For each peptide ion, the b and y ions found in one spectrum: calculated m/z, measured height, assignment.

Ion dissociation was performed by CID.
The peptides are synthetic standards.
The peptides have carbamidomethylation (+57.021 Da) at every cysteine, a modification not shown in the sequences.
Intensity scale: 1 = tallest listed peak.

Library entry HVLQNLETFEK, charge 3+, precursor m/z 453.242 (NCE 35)
m/z 147.113, Int. 0.04 (y1+)
m/z 212.116, Int. 0.01 (y3++)
m/z 237.135, Int. 0.01 (b2+)
m/z 239.642, Int. 0.05 (b4++)
m/z 276.155, Int. 0.03 (y2+)
m/z 296.664, Int. 0.18 (b5++)
m/z 327.161, Int. 0.03 (y5++)
m/z 350.219, Int. 0.05 (b3+)
m/z 353.206, Int. 1.00 (b6++)
m/z 383.703, Int. 0.10 (y6++)
m/z 417.727, Int. 0.30 (b7++)
m/z 423.224, Int. 0.10 (y3+)
m/z 468.251, Int. 0.03 (b8++)
m/z 478.277, Int. 0.11 (b4+)
m/z 524.271, Int. 0.33 (y4+)
m/z 541.785, Int. 0.02 (b9++)
m/z 561.295, Int. 0.06 (y9++)
m/z 592.320, Int. 0.57 (b5+)
m/z 606.306, Int. 0.11 (b10++)
m/z 610.830, Int. 0.02 (y10++)
m/z 653.314, Int. 0.98 (y5+)
m/z 705.404, Int. 0.06 (b6+)
m/z 766.398, Int. 0.05 (y6+)
m/z 834.447, Int. 0.01 (b7+)
m/z 880.441, Int. 0.02 (y7+)
m/z 935.495, Int. 0.01 (b8+)

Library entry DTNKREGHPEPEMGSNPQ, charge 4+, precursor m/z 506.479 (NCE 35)
m/z 147.076, Int. 0.03 (y1+)
m/z 217.082, Int. 0.03 (b2+)
m/z 230.114, Int. 0.01 (b4++)
m/z 244.129, Int. 1.00 (y2+)
m/z 248.793, Int. 0.01 (b6+++)
m/z 308.164, Int. 0.01 (b5++)
m/z 313.486, Int. 0.01 (b8+++)
m/z 331.125, Int. 0.01 (b3+)
m/z 345.837, Int. 0.01 (b9+++)
m/z 358.172, Int. 0.07 (y3+)
m/z 388.851, Int. 0.27 (b10+++)
m/z 401.196, Int. 0.01 (b7++)
m/z 421.202, Int. 0.04 (b11+++)
m/z 445.204, Int. 0.59 (y4+)
m/z 459.220, Int. 0.07 (b4+)
m/z 464.216, Int. 0.19 (b12+++)
m/z 469.726, Int. 0.30 (b8++)
m/z 502.226, Int. 0.01 (y5+)
m/z 507.897, Int. 0.01 (b13+++)
m/z 522.232, Int. 0.01 (y14+++)
m/z 526.904, Int. 0.18 (b14+++)
m/z 555.914, Int. 0.21 (b15+++)
m/z 582.773, Int. 0.90 (b10++)
m/z 611.761, Int. 0.04 (y11++)
m/z 615.321, Int. 0.06 (b5+)
m/z 626.280, Int. 0.26 (b17+++)
m/z 631.300, Int. 0.16 (b11++)
m/z 633.266, Int. 0.06 (y6+)
m/z 636.627, Int. 0.16 (y17+++)
m/z 640.272, Int. 0.02 (y12++)
m/z 695.821, Int. 0.23 (b12++)
m/z 744.363, Int. 0.01 (b6+)
m/z 761.341, Int. 0.13 (b13++)
m/z 762.309, Int. 0.05 (y7+)
m/z 789.852, Int. 0.13 (b14++)
m/z 801.385, Int. 0.01 (b7+)
m/z 833.368, Int. 0.23 (b15++)
m/z 859.361, Int. 0.03 (y8+)
m/z 890.389, Int. 0.17 (b16++)
m/z 938.444, Int. 0.01 (b8+)
m/z 938.916, Int. 0.01 (b17++)
m/z 954.437, Int. 0.01 (y17++)
m/z 1085.457, Int. 0.01 (y10+)
m/z 1164.539, Int. 0.01 (b10+)

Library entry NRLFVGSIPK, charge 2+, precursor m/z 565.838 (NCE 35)
m/z 244.166, Int. 0.48 (y2+)
m/z 271.151, Int. 0.01 (b2+)
m/z 315.690, Int. 0.01 (b5++)
m/z 344.200, Int. 0.01 (b6++)
m/z 357.250, Int. 0.02 (y3+)
m/z 384.235, Int. 0.01 (b3+)
m/z 387.716, Int. 0.01 (b7++)
m/z 430.766, Int. 0.01 (y8++)
m/z 444.259, Int. 0.01 (b8++)
m/z 444.282, Int. 0.01 (y4+)
m/z 492.785, Int. 0.01 (b9++)
m/z 501.303, Int. 0.05 (y5+)
m/z 508.816, Int. 0.01 (y9++)
m/z 531.304, Int. 0.02 (b4+)
m/z 600.372, Int. 0.02 (y6+)
m/z 630.372, Int. 0.04 (b5+)
m/z 687.394, Int. 0.02 (b6+)
m/z 747.440, Int. 0.02 (y7+)
m/z 774.426, Int. 0.10 (b7+)
m/z 860.524, Int. 0.11 (y8+)
m/z 887.510, Int. 1.00 (b8+)
m/z 984.562, Int. 0.01 (b9+)
m/z 1016.625, Int. 0.01 (y9+)

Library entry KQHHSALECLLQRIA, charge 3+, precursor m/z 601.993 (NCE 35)
m/z 203.139, Int. 0.04 (y2+)
m/z 244.153, Int. 0.03 (y4++)
m/z 257.161, Int. 0.04 (b2+)
m/z 266.143, Int. 0.04 (b4++)
m/z 300.695, Int. 0.06 (y5++)
m/z 309.659, Int. 0.05 (b5++)
m/z 345.178, Int. 0.07 (b6++)
m/z 357.237, Int. 0.07 (y6++)
m/z 359.240, Int. 0.38 (y3+)
m/z 394.220, Int. 0.11 (b3+)
m/z 401.720, Int. 0.26 (b7++)
m/z 437.252, Int. 0.09 (y7++)
m/z 466.241, Int. 0.50 (b8++)
m/z 487.299, Int. 0.89 (y4+)
m/z 501.774, Int. 0.15 (y8++)
m/z 531.279, Int. 0.23 (b4+)
m/z 546.256, Int. 0.68 (b9++)
m/z 558.316, Int. 0.27 (y9++)
m/z 593.834, Int. 0.35 (y10++)
m/z 600.383, Int. 0.01 (y5+)
m/z 602.798, Int. 0.01 (b10++)
m/z 618.311, Int. 0.04 (b5+)
m/z 637.350, Int. 0.03 (y11++)
m/z 659.340, Int. 0.60 (b11++)
m/z 689.348, Int. 0.07 (b6+)
m/z 705.880, Int. 0.30 (y12++)
m/z 713.467, Int. 0.37 (y6+)
m/z 723.370, Int. 0.69 (b12++)
m/z 774.409, Int. 0.25 (y13++)
m/z 801.420, Int. 1.00 (b13++)
m/z 802.432, Int. 0.32 (b7+)
m/z 838.438, Int. 0.13 (y14++)
m/z 857.962, Int. 0.14 (b14++)
m/z 873.497, Int. 0.36 (y7+)
m/z 931.474, Int. 0.14 (b8+)
m/z 1002.540, Int. 0.18 (y8+)
m/z 1091.505, Int. 0.02 (b9+)
m/z 1115.624, Int. 0.03 (y9+)
m/z 1186.661, Int. 0.02 (y10+)
m/z 1204.589, Int. 0.01 (b10+)
m/z 1273.693, Int. 0.03 (y11+)
m/z 1317.673, Int. 0.01 (b11+)
m/z 1410.752, Int. 0.01 (y12+)
m/z 1445.732, Int. 0.01 (b12+)

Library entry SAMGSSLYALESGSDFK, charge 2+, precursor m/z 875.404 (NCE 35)
m/z 290.117, Int. 0.01 (b3+)
m/z 294.181, Int. 0.09 (y2+)
m/z 347.138, Int. 0.02 (b4+)
m/z 409.208, Int. 0.06 (y3+)
m/z 434.170, Int. 0.02 (b5+)
m/z 477.232, Int. 0.01 (y9++)
m/z 496.240, Int. 0.09 (y4+)
m/z 521.202, Int. 0.02 (b6+)
m/z 553.262, Int. 0.25 (y5+)
m/z 615.306, Int. 0.01 (y11++)
m/z 634.286, Int. 0.10 (b7+)
m/z 640.294, Int. 0.55 (y6+)
m/z 702.338, Int. 0.01 (y13++)
m/z 730.849, Int. 0.03 (y14++)
m/z 769.336, Int. 0.64 (y7+)
m/z 796.369, Int. 0.34 (y15++)
m/z 797.350, Int. 0.17 (b8+)
m/z 868.387, Int. 0.01 (b9+)
m/z 882.420, Int. 0.36 (y8+)
m/z 953.457, Int. 0.77 (y9+)
m/z 981.471, Int. 0.18 (b10+)
m/z 1110.514, Int. 0.23 (b11+)
m/z 1116.521, Int. 1.00 (y10+)
m/z 1197.546, Int. 0.15 (b12+)
m/z 1229.605, Int. 0.20 (y11+)
m/z 1254.567, Int. 0.06 (b13+)
m/z 1316.637, Int. 0.21 (y12+)
m/z 1341.599, Int. 0.07 (b14+)
m/z 1403.669, Int. 0.09 (y13+)
m/z 1456.626, Int. 0.10 (b15+)
m/z 1460.690, Int. 0.12 (y14+)
m/z 1591.731, Int. 0.01 (y15+)
m/z 1603.694, Int. 0.06 (b16+)
m/z 1662.768, Int. 0.01 (y16+)

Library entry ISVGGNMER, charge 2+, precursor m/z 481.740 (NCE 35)
m/z 175.119, Int. 0.05 (y1+)
m/z 201.123, Int. 0.24 (b2+)
m/z 275.126, Int. 0.01 (y4++)
m/z 300.192, Int. 0.03 (b3+)
m/z 303.637, Int. 0.01 (y5++)
m/z 304.162, Int. 0.04 (y2+)
m/z 332.148, Int. 0.01 (y6++)
m/z 357.213, Int. 0.07 (b4+)
m/z 381.682, Int. 0.66 (y7++)
m/z 414.235, Int. 0.02 (b5+)
m/z 425.198, Int. 0.09 (y8++)
m/z 435.202, Int. 0.06 (y3+)
m/z 528.278, Int. 0.01 (b6+)
m/z 549.245, Int. 0.05 (y4+)
m/z 606.266, Int. 0.25 (y5+)
m/z 659.318, Int. 0.02 (b7+)
m/z 663.288, Int. 1.00 (y6+)
m/z 762.356, Int. 0.94 (y7+)
m/z 788.361, Int. 0.02 (b8+)
m/z 849.388, Int. 0.26 (y8+)

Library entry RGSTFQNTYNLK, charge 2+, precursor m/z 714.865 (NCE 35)
m/z 214.130, Int. 0.01 (b2+)
m/z 260.197, Int. 0.16 (y2+)
m/z 301.162, Int. 0.02 (b3+)
m/z 339.172, Int. 0.04 (b6++)
m/z 374.240, Int. 0.24 (y3+)
m/z 396.193, Int. 0.02 (b7++)
m/z 402.210, Int. 0.07 (b4+)
m/z 446.717, Int. 0.15 (b8++)
m/z 514.264, Int. 0.02 (y8++)
m/z 528.249, Int. 0.05 (b9++)
m/z 537.303, Int. 0.19 (y4+)
m/z 549.278, Int. 0.24 (b5+)
m/z 564.788, Int. 0.01 (y9++)
m/z 585.270, Int. 0.14 (b10++)
m/z 608.304, Int. 0.01 (y10++)
m/z 636.815, Int. 0.03 (y11++)
m/z 638.351, Int. 0.11 (y5+)
m/z 641.812, Int. 0.62 (b11++)
m/z 677.337, Int. 0.50 (b6+)
m/z 752.394, Int. 0.13 (y6+)
m/z 791.379, Int. 0.37 (b7+)
m/z 880.452, Int. 0.06 (y7+)
m/z 892.427, Int. 0.62 (b8+)
m/z 1027.521, Int. 0.22 (y8+)
m/z 1055.490, Int. 0.79 (b9+)
m/z 1128.568, Int. 0.02 (y9+)
m/z 1169.533, Int. 1.00 (b10+)
m/z 1215.600, Int. 0.01 (y10+)
m/z 1272.622, Int. 0.07 (y11+)
m/z 1282.617, Int. 0.68 (b11+)

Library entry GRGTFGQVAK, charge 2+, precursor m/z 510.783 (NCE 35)
m/z 147.113, Int. 0.07 (y1+)
m/z 214.130, Int. 0.07 (b2+)
m/z 218.150, Int. 0.43 (y2+)
m/z 260.137, Int. 0.01 (b5++)
m/z 271.151, Int. 0.01 (b3+)
m/z 317.218, Int. 0.16 (y3+)
m/z 325.187, Int. 0.01 (y6++)
m/z 352.677, Int. 0.10 (b7++)
m/z 372.199, Int. 0.06 (b4+)
m/z 375.711, Int. 0.02 (y7++)
m/z 402.212, Int. 0.16 (b8++)
m/z 404.222, Int. 0.02 (y8++)
m/z 437.730, Int. 0.06 (b9++)
m/z 445.277, Int. 0.04 (y4+)
m/z 482.272, Int. 0.10 (y9++)
m/z 502.298, Int. 0.76 (y5+)
m/z 519.267, Int. 0.10 (b5+)
m/z 576.289, Int. 0.12 (b6+)
m/z 649.367, Int. 0.08 (y6+)
m/z 704.347, Int. 0.89 (b7+)
m/z 750.414, Int. 0.03 (y7+)
m/z 803.416, Int. 0.93 (b8+)
m/z 807.436, Int. 0.25 (y8+)
m/z 874.453, Int. 1.00 (b9+)

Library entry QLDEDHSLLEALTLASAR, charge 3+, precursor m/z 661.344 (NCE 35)
m/z 242.150, Int. 0.01 (b2+)
m/z 246.156, Int. 0.11 (y2+)
m/z 259.158, Int. 0.01 (y5++)
m/z 309.682, Int. 0.01 (y6++)
m/z 333.188, Int. 0.47 (y3+)
m/z 357.177, Int. 0.02 (b3+)
m/z 366.224, Int. 0.01 (y7++)
m/z 369.656, Int. 0.01 (b6++)
m/z 401.743, Int. 0.01 (y8++)
m/z 404.225, Int. 1.00 (y4+)
m/z 413.172, Int. 0.03 (b7++)
m/z 466.264, Int. 0.03 (y9++)
m/z 469.714, Int. 0.03 (b8++)
m/z 486.219, Int. 0.01 (b4+)
m/z 517.309, Int. 0.61 (y5+)
m/z 522.806, Int. 0.03 (y10++)
m/z 526.256, Int. 0.07 (b9++)
m/z 579.348, Int. 0.01 (y11++)
m/z 590.778, Int. 0.14 (b10++)
m/z 601.246, Int. 0.02 (b5+)
m/z 618.357, Int. 0.88 (y6+)
m/z 622.864, Int. 0.01 (y12++)
m/z 626.296, Int. 0.66 (b11++)
m/z 682.838, Int. 0.35 (b12++)
m/z 691.394, Int. 0.01 (y13++)
m/z 731.441, Int. 0.21 (y7+)
m/z 733.362, Int. 0.54 (b13++)
m/z 738.305, Int. 0.01 (b6+)
m/z 789.904, Int. 0.33 (b14++)
m/z 802.478, Int. 0.11 (y8+)
m/z 813.428, Int. 0.02 (y15++)
m/z 825.423, Int. 0.42 (b15++)
m/z 868.939, Int. 0.18 (b16++)
m/z 870.942, Int. 0.10 (y16++)
m/z 904.457, Int. 0.05 (b17++)
m/z 927.484, Int. 0.02 (y17++)
m/z 931.521, Int. 0.06 (y9+)
m/z 938.421, Int. 0.03 (b8+)
m/z 1044.605, Int. 0.02 (y10+)
m/z 1051.505, Int. 0.03 (b9+)
m/z 1157.689, Int. 0.01 (y11+)
m/z 1180.548, Int. 0.02 (b10+)
m/z 1244.721, Int. 0.01 (y12+)
m/z 1251.585, Int. 0.02 (b11+)
m/z 1364.669, Int. 0.01 (b12+)
m/z 1465.717, Int. 0.01 (b13+)

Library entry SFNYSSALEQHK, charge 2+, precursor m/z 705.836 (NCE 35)
m/z 235.108, Int. 0.05 (b2+)
m/z 284.172, Int. 0.06 (y2+)
m/z 349.151, Int. 0.13 (b3+)
m/z 363.201, Int. 0.02 (y6++)
m/z 412.230, Int. 0.08 (y3+)
m/z 450.233, Int. 0.03 (y8++)
m/z 512.214, Int. 0.17 (b4+)
m/z 531.764, Int. 0.07 (y9++)
m/z 541.273, Int. 0.29 (y4+)
m/z 588.786, Int. 0.82 (y10++)
m/z 599.246, Int. 0.09 (b5+)
m/z 632.783, Int. 0.01 (b11++)
m/z 654.357, Int. 0.30 (y5+)
m/z 662.320, Int. 0.11 (y11++)
m/z 686.278, Int. 0.03 (b6+)
m/z 725.394, Int. 0.27 (y6+)
m/z 757.315, Int. 0.03 (b7+)
m/z 812.426, Int. 0.56 (y7+)
m/z 870.399, Int. 0.06 (b8+)
m/z 899.458, Int. 1.00 (y8+)
m/z 999.442, Int. 0.06 (b9+)
m/z 1062.521, Int. 0.34 (y9+)
m/z 1127.500, Int. 0.03 (b10+)
m/z 1176.564, Int. 0.18 (y10+)
m/z 1264.559, Int. 0.10 (b11+)
m/z 1323.633, Int. 0.01 (y11+)